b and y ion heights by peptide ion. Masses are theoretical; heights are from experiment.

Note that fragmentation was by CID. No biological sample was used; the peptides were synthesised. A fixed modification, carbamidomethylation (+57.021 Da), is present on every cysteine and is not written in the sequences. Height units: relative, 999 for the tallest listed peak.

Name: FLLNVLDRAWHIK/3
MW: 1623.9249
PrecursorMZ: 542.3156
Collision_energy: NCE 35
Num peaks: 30
199.132 2 y3²⁺
260.197 7 y2
261.160 88 b2
292.171 1 y4²⁺
374.244 10 b3
397.256 5 y3
405.740 12 y6²⁺
463.254 9 y7²⁺
486.287 22 b8²⁺
488.287 6 b4
519.796 64 y8²⁺
521.806 7 b9²⁺
569.330 27 y9²⁺
583.335 4 y4
587.355 7 b5
614.846 1 b10²⁺
626.352 139 y10²⁺
654.372 2 y5
682.893 999 y11²⁺
683.375 999 b11²⁺
700.439 3 b6
739.436 87 y12²⁺
739.917 87 b12²⁺
810.473 4 y6
815.466 3 b7
925.500 1 y7
971.567 6 b8
1038.584 1 y8
1042.604 1 b9
1228.684 1 b10

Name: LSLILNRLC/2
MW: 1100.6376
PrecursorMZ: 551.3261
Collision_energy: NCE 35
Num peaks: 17
179.048 206 y1
201.123 93 b2
292.133 72 y2
314.207 132 b3
405.763 40 b7²⁺
427.292 413 b4
448.234 241 y3
451.268 182 y7²⁺
462.305 64 b8²⁺
540.376 95 b5
562.277 400 y4
654.419 18 b6
675.361 999 y5
788.445 169 y6
810.520 159 b7
901.529 118 y7
923.604 583 b8

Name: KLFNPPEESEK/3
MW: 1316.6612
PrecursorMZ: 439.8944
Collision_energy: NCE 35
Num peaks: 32
147.113 15 y1
182.097 2 y3²⁺
195.131 7 b3²⁺
242.186 18 b2
246.619 7 y4²⁺
252.152 5 b4²⁺
276.155 4 y2
300.679 73 b5²⁺
311.140 4 y5²⁺
349.205 12 b6²⁺
359.666 58 y6²⁺
363.187 37 y3
389.255 53 b3
408.193 999 y7²⁺
413.727 52 b7²⁺
465.214 64 y8²⁺
478.248 9 b8²⁺
492.230 102 y4
503.298 378 b4
521.764 16 b9²⁺
538.748 12 y9²⁺
586.285 29 b10²⁺
595.290 45 y10²⁺
600.350 102 b5
621.273 165 y5
697.403 2 b6
718.325 304 y6
815.378 20 y7
826.446 7 b7
929.421 3 y8
955.488 1 b8
1042.520 1 b9